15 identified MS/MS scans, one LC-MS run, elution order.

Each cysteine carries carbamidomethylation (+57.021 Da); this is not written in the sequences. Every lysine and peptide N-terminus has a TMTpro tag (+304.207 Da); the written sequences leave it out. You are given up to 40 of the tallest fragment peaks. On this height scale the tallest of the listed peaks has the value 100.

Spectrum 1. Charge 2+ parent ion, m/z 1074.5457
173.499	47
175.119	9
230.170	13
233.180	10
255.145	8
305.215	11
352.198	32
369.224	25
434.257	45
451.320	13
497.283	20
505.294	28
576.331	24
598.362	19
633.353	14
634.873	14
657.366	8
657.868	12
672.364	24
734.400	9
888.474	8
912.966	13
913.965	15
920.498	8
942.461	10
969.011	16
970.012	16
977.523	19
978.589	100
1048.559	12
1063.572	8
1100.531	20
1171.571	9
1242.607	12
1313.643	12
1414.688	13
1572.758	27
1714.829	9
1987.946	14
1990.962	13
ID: EAAGTTAAAGTGGTTEQPPR (confidence 0.99)
Calculated mass: 2147.0779 Da
Bonds covered: 13 of 19
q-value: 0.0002
Protein's organism: Rattus norvegicus
Peak identities:
175.119 y1
255.145 y2-NH3
305.215 tag ion
352.198 y3-NH3
369.224 y3
434.257 b1
497.283 y4
505.294 b2
576.331 b3
633.353 b4
734.400 b5
888.474 b7-H2O
942.461 y9
977.523 b8
1048.559 b9
1100.531 y11
1171.571 y12
1242.607 y13
1313.643 y14
1414.688 y15
1572.758 y17
1714.829 y19

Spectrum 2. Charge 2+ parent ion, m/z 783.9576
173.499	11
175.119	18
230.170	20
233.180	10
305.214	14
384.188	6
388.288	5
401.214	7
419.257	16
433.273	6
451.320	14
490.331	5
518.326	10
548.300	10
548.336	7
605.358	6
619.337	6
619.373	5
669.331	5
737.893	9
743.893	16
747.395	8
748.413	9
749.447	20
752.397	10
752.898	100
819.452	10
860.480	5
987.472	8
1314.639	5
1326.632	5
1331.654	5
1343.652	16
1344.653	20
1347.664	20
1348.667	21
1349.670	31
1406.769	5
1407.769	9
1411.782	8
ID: QDAQLQQK (confidence 0.90)
Calculated mass: 1565.9023 Da
Bonds covered: 6 of 7
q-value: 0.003
Protein's organism: Rattus norvegicus
Peak identities:
305.214 tag ion
433.273 b1
451.320 y1
548.300 b2
619.337 b3
747.395 b4
860.480 b5

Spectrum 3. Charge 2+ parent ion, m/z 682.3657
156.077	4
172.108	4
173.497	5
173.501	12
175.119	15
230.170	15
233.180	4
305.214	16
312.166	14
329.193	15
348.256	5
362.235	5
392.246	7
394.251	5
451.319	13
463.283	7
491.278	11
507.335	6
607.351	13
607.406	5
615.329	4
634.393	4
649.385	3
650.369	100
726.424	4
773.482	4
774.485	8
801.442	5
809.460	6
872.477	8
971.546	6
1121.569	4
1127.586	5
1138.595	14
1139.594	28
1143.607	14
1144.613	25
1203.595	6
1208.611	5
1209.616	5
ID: GEM[Oxidation]GLGAVPGR (confidence 0.90)
Calculated mass: 1362.7250 Da
Bonds covered: 5 of 10
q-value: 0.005
Protein's organism: Rattus norvegicus
Peak identities:
175.119 y1
305.214 tag ion
312.166 y3-NH3
329.193 y3
362.235 b1
463.283 a2
491.278 b2
650.369 parent-CH4SO++
726.424 y8
801.442 b6-CH4SO
809.460 y9-CH4SO
872.477 b7-CH4SO
971.546 b8-CH4SO

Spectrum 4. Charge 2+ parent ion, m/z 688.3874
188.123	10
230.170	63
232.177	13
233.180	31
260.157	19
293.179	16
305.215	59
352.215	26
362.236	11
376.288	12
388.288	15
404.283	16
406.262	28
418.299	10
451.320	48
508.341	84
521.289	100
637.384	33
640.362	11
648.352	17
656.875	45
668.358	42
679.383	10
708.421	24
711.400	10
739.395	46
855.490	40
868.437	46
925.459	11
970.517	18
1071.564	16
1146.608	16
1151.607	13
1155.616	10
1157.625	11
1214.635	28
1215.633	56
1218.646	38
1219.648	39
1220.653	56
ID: TDFAEGK (confidence 0.99)
Calculated mass: 1374.7640 Da
Bonds covered: 6 of 6
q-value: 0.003
Protein's organism: Rattus norvegicus
Peak identities:
305.215 tag ion
406.262 b1
451.320 y1
508.341 y2
521.289 b2
637.384 y3
640.362 a3
668.358 b3
679.383 parent-H2O++
708.421 y4
711.400 a4
739.395 b4
855.490 y5
868.437 b5
925.459 b6
970.517 y6

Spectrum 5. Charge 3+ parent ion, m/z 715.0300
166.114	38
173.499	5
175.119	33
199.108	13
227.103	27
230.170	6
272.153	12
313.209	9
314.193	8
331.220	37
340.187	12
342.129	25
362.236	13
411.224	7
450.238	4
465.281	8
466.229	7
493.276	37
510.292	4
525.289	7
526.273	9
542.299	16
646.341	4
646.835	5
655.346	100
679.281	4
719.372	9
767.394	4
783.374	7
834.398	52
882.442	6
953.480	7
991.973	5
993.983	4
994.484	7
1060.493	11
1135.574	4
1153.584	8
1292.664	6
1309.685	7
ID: GMPEDPELAVQEPDRR (confidence 0.99)
Calculated mass: 2142.0700 Da
Bonds covered: 9 of 15
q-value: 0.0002
Protein's organism: Rattus norvegicus
Peak identities:
166.114 y2++
175.119 y1
199.108 PE-CO internal
227.103 PE internal
272.153 y4++
313.209 y2-H2O
314.193 y2-NH3
331.220 y2
340.187 PEL internal
342.129 PED internal
362.236 b1
411.224 PELA internal
450.238 y7++
465.281 a2
493.276 b2
510.292 PELAV internal
525.289 y4-H2O
526.273 y4-NH3
542.299 y9++
646.341 y11-H2O++
646.835 y11-NH3++
655.346 y11++
719.372 b4
783.374 y6-NH3
834.398 b5
882.442 y7-NH3
953.480 y8-NH3
1060.493 b7
1292.664 y11-NH3
1309.685 y11

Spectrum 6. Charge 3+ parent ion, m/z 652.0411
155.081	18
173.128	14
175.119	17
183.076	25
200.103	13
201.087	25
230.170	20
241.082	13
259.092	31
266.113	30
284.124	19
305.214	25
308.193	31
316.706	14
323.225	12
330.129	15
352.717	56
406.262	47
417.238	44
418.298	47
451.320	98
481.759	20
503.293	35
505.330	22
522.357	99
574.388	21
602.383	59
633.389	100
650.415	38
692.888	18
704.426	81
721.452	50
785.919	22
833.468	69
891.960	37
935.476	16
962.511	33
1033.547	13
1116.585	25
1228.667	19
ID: LSQAEEATVAQAK (confidence 0.99)
Calculated mass: 1953.1028 Da
Bonds covered: 11 of 12
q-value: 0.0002
Protein's organism: Rattus norvegicus
Peak identities:
183.076 AE-H2O internal
200.103 QA internal
201.087 AE internal
241.082 EE-H2O internal
259.092 EE internal
305.214 tag ion
330.129 AEE internal
352.717 y4-NH3++
418.298 b1
451.320 y1
505.330 b2
522.357 y2
633.389 b3
650.415 y3
704.426 b4
721.452 y4
833.468 b5
962.511 b6
1033.547 b7
1116.585 b8-H2O

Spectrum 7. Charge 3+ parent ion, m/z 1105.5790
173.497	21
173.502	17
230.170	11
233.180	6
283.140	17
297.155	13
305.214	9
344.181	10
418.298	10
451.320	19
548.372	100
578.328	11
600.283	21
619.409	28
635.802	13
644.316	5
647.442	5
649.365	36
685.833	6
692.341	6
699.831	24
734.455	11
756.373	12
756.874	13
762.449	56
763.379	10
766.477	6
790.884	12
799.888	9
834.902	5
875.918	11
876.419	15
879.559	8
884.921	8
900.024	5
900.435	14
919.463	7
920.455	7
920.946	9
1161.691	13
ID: EEEAHGGGQAQLSSTAPAQPGQLFAPK (confidence 0.99)
Calculated mass: 3313.7188 Da
Bonds covered: 14 of 26
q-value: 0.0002
Protein's organism: Rattus norvegicus
Peak identities:
283.140 QPG internal
297.155 PAQ internal
305.214 tag ion
451.320 y1
548.372 y2
600.283 b9++
619.409 y3
635.802 b10++
692.341 b3
699.831 b11++
756.373 b12++
756.874 b12++ iso1
763.379 b4
766.477 y4
790.884 b13-H2O++
799.888 b13++
879.559 y5
884.921 b15-H2O++
900.435 b5
1161.691 y8

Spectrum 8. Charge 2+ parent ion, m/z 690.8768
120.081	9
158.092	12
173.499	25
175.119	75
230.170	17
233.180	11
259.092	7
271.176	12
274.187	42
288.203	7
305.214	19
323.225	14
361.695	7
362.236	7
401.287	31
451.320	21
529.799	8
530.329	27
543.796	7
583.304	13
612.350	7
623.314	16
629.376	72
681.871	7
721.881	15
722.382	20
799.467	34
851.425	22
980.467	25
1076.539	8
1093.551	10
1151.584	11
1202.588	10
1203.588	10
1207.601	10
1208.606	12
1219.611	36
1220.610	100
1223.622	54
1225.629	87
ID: GCTVEELLR (confidence 0.99)
Calculated mass: 1379.7403 Da
Bonds covered: 7 of 8
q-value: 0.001
Protein's organism: Rattus norvegicus
Peak identities:
158.092 y1-NH3
175.119 y1
271.176 y2-NH3
288.203 y2
305.214 tag ion
362.236 b1
401.287 y3
530.329 y4
623.314 b3
681.871 parent-H2O++
722.382 b4
851.425 b5
980.467 b6
1093.551 b7

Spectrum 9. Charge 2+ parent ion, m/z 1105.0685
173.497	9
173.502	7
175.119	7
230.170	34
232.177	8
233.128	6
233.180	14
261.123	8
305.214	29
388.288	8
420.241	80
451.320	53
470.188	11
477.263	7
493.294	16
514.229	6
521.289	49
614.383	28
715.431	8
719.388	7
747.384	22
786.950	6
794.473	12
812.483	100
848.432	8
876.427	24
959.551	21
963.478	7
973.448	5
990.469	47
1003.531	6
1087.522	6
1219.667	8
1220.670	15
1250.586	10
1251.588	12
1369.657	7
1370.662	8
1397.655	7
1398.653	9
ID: DTPEENPYFPTYK (confidence 0.99)
Calculated mass: 2208.1236 Da
Bonds covered: 11 of 12
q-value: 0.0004
Protein's organism: Rattus norvegicus
Peak identities:
233.128 PY-CO internal
261.123 PY internal
305.214 tag ion
420.241 b1
451.320 y1
470.188 PEEN internal
493.294 a2
521.289 b2
614.383 y2
715.431 y3
719.388 a4
747.384 b4
794.473 y4-H2O
812.483 y4
848.432 a5
876.427 b5
959.551 y5
973.448 b6-NH3
990.469 b6
1087.522 b7
1219.667 y7
1250.586 b8
1251.588 b8 iso1
1369.657 a9
1370.662 a9 iso1
1397.655 b9
1398.653 b9 iso1

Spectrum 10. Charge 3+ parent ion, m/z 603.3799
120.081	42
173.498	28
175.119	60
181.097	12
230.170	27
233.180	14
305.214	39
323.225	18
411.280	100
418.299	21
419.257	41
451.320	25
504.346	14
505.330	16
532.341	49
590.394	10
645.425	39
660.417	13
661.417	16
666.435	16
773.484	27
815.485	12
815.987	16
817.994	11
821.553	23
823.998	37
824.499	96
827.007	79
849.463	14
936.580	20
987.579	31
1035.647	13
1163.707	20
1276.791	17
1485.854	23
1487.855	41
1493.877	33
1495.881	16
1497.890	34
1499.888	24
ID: NLLQVDLTKR (confidence 0.99)
Calculated mass: 1807.1177 Da
Bonds covered: 7 of 9
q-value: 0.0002
Peak identities:
175.119 y1
305.214 tag ion
411.280 y4++
419.257 b1
504.346 a2
532.341 b2
590.394 y2-NH3
645.425 b3
773.484 b4
821.553 y4
936.580 y5
987.579 b6
1035.647 y6
1163.707 y7
1276.791 y8

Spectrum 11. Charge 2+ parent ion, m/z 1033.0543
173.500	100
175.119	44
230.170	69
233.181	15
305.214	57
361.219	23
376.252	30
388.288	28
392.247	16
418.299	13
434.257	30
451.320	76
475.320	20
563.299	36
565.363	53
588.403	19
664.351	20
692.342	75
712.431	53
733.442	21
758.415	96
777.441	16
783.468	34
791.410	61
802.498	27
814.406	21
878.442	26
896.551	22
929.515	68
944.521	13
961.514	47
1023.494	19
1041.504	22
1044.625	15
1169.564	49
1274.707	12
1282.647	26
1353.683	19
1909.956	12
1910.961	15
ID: EEEVSYQLAFNK (confidence 0.99)
Calculated mass: 2064.1025 Da
Bonds covered: 11 of 11
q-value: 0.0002
Protein's organism: Rattus norvegicus
Peak identities:
305.214 tag ion
434.257 b1
451.320 y1
563.299 b2
565.363 y2
664.351 a3
692.342 b3
712.431 y3
783.468 y4
791.410 b4
878.442 b5
896.551 y5
1023.494 b6-H2O
1041.504 b6
1169.564 b7
1274.707 y8
1282.647 b8
1353.683 b9

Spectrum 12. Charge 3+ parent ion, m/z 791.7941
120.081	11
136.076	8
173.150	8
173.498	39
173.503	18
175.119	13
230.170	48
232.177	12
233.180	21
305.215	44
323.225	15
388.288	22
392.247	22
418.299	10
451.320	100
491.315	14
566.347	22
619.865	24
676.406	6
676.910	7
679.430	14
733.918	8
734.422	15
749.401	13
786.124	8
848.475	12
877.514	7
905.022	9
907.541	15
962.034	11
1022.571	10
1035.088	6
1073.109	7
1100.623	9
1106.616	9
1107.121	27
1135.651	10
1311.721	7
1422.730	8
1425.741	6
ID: SVEEGKIDDILDK (confidence 0.99)
Calculated mass: 2372.3620 Da
Bonds covered: 10 of 12
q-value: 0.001
Protein's organism: Rattus norvegicus
Peak identities:
305.215 tag ion
392.247 b1
451.320 y1
491.315 b2
566.347 y2
619.865 b6++
676.406 b7++
676.910 b7++ iso1
679.430 y3
733.918 b8++
749.401 b4
786.124 parent-NH3+++
877.514 y10++
907.541 y5
962.034 b12++
1022.571 y6
1135.651 y7

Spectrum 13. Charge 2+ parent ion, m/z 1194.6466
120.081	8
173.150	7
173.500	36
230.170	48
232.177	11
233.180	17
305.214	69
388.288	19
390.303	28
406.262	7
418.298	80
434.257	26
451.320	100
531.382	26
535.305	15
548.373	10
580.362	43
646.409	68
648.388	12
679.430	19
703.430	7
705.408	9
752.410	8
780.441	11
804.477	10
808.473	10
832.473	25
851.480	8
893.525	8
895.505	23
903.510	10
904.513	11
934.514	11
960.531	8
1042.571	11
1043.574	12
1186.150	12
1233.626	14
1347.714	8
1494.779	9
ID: LLDGEAGGSELFSEVEK (confidence 0.99)
Calculated mass: 2387.2717 Da
Bonds covered: 14 of 16
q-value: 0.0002
Peak identities:
120.081 immonium F
305.214 tag ion
390.303 a1
418.298 b1
451.320 y1
531.382 b2
580.362 y2
646.409 b3
679.430 y3
703.430 b4
804.477 a5
808.473 y4
832.473 b5
895.505 y5
903.510 b6
904.513 b6 iso1
960.531 b7
1042.571 y6
1043.574 y6 iso1
1233.626 b10

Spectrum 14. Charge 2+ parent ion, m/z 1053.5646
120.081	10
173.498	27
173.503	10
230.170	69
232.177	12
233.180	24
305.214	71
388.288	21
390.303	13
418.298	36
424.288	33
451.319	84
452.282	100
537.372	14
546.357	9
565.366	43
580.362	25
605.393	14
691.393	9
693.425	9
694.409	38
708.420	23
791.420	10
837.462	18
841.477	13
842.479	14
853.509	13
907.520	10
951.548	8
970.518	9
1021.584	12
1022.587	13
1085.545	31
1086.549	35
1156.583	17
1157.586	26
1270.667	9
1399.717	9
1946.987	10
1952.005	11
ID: FIEFEDALEQEK (confidence 0.99)
Calculated mass: 2105.1178 Da
Bonds covered: 11 of 11
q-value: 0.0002
Protein's organism: Rattus norvegicus
Peak identities:
120.081 immonium F
305.214 tag ion
424.288 a1
451.319 y1
452.282 b1
537.372 a2
565.366 b2
580.362 y2
691.393 y3-NH3
694.409 b3
708.420 y3
837.462 y4
841.477 b4
842.479 b4 iso1
970.518 b5
1021.584 y6
1022.587 y6 iso1
1085.545 b6
1086.549 b6 iso1
1156.583 b7

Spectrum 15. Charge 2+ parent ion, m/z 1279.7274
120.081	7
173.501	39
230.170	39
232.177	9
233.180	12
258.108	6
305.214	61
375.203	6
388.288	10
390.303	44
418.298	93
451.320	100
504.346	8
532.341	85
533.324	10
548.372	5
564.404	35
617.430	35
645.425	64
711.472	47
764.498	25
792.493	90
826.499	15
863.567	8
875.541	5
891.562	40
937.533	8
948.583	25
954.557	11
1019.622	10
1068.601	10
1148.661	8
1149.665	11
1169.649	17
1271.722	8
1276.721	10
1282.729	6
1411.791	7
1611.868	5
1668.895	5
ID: INLFVGAEQLTNQDFLK (confidence 0.99)
Calculated mass: 2557.4401 Da
Bonds covered: 16 of 16
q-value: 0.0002
Protein's organism: Rattus norvegicus
Peak identities:
120.081 immonium F
258.108 EQ internal
305.214 tag ion
375.203 NLF internal
390.303 a1
418.298 b1
451.320 y1
504.346 a2
532.341 b2
564.404 y2
617.430 a3
645.425 b3
711.472 y3
764.498 a4
792.493 b4
826.499 y4
863.567 a5
891.562 b5
937.533 y5-NH3
948.583 b6
954.557 y5
1019.622 b7
1068.601 y6
1148.661 b8
1169.649 y7
1276.721 b9
1282.729 y8

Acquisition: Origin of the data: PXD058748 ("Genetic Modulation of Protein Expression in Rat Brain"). The sample was prepared from Rattus norvegicus. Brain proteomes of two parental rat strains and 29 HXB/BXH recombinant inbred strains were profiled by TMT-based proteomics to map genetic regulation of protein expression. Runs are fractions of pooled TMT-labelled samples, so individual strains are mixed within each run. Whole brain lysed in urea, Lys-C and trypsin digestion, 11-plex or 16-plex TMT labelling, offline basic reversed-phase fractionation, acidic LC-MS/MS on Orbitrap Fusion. Protein digestion was performed with trypsin. Instrument: Orbitrap Fusion, HCD.